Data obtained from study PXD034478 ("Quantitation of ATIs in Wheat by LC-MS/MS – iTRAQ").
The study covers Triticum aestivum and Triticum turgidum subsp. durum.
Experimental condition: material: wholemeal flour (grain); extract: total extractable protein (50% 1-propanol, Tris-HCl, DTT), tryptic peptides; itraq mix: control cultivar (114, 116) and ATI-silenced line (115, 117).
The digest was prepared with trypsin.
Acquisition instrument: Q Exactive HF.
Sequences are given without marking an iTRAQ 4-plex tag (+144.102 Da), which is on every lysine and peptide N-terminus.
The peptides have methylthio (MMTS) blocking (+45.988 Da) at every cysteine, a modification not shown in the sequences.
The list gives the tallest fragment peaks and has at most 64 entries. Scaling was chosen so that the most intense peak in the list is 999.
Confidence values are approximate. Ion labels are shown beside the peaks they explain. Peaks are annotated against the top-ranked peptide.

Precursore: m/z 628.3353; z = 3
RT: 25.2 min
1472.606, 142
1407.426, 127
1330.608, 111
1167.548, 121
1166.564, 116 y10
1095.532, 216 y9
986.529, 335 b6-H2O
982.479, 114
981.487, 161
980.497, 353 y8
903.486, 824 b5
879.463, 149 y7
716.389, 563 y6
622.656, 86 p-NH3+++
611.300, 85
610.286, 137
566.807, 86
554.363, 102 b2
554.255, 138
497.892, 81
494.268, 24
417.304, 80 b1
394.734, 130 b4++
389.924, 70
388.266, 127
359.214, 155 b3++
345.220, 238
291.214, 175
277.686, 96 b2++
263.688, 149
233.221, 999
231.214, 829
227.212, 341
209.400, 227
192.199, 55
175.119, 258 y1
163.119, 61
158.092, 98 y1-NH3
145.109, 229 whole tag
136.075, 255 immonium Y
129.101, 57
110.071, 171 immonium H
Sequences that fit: {"KHYADTYGEELLR": "99%"}
Modifications: only the fixed ones | Molecular formula: C79[13C]6H131N21[15N]2O25 | Theoretical neutral mass: 1881.9828 Da | Precursor mass error: +0.6 ppm | Cleavages seen: 8 of 12 | Precursor neutral mass: 1881.984 Da